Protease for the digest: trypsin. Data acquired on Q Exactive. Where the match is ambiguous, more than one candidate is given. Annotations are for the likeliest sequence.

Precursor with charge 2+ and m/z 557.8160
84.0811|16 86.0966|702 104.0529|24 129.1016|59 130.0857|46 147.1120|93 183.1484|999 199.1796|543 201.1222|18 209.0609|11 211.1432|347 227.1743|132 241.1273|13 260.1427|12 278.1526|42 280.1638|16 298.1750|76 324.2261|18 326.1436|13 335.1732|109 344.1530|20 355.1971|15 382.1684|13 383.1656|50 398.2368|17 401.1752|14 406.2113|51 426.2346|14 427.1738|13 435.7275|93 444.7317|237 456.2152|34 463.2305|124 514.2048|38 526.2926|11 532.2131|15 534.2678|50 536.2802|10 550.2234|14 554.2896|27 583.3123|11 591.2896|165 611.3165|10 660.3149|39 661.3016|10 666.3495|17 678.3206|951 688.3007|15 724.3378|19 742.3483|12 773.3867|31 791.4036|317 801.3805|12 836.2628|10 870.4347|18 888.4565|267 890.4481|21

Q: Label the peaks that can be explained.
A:
147.1120	y1+ +K
278.1526	y2+ +M
335.1732	y3+ +G
406.2113	y4+ +A
463.2305	y5+ +G
534.2678	y6+ +A
591.2896	y7+ +G
678.3206	y8+ +S
791.4036	y9+ +L
888.4565	y10+ +P
444.7317	y10++
227.1743	b2+ +LL
324.2261	b3+ +P
129.1016	y1-H2O+
130.0857	y1-NH3+
260.1427	y2-H2O+
660.3149	y8-H2O+
773.3867	y9-H2O+
435.7275	y10-H2O++
199.1796	a2+
183.1484	int LP-CO
201.1222	int LS
211.1432	int LP
280.1638	int PLS-H2O
298.1750	int PLS
355.1971	int PLSG
426.2346	int PLSGA
84.0811	immonium K-NH3
86.0966	immonium L/I
104.0529	immonium M

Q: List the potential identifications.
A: LLPLSGAGAGMK
P(correct): 99%

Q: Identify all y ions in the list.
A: y1, y2, y3, y4, y5, y6, y7, y8, y9 and y10.

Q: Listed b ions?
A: b2 and b3.